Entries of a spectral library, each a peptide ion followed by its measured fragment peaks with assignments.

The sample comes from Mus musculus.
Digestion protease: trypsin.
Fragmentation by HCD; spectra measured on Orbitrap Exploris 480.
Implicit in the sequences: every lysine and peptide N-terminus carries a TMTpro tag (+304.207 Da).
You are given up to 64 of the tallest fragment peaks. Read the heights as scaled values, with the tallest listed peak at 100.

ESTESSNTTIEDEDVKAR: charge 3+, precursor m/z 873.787
175.120 / 34 [y1]
232.179 / 7
233.182 / 14
233.188 / 9
246.158 / 10 [y2]
305.217 / 10 [tag ion]
389.271 / 24 [y4++]
406.265 / 7 [a1]
434.259 / 29 [b1]
446.783 / 7 [y5++]
511.306 / 36 [y6++]
521.294 / 10 [b2]
561.770 / 8
568.819 / 7 [y7++]
570.775 / 8
612.295 / 7
612.793 / 7
616.396 / 13
617.394 / 15
622.342 / 16 [b3]
678.464 / 11 [y3]
723.390 / 7 [a4]
751.386 / 42 [b4]
777.533 / 31 [y4]
820.409 / 7 [b5-H2O]
838.418 / 22 [b5]
842.416 / 32
860.470 / 11
861.465 / 16
868.119 / 14 [prec-NH3+++]
892.558 / 11 [y5]
907.441 / 8 [b6-H2O]
925.452 / 16 [b6]
935.487 / 9
1021.605 / 23 [y6]
1039.494 / 15 [b7]
1094.054 / 14
1136.634 / 17 [y7]
1137.632 / 18 [y7 isotope]
1140.540 / 7 [b8]
1194.592 / 8
1212.597 / 9
1221.102 / 24
1223.584 / 10 [b9-H2O]
1229.611 / 31
1230.109 / 100
1241.590 / 7 [b9]
1248.657 / 7 [y8-NH3]
1265.676 / 39 [y8]
1378.765 / 17 [y9]
1379.765 / 26 [y9 isotope]
1479.810 / 18 [y10]
1480.812 / 19 [y10 isotope]
1522.691 / 6
1523.690 / 14
1580.863 / 9 [y11]
1581.860 / 15 [y11 isotope]
1599.755 / 10
1694.906 / 9 [y12]
1782.941 / 9
1869.970 / 8
2025.951 / 8
2282.042 / 9
2298.065 / 16
Match confidence: almost certain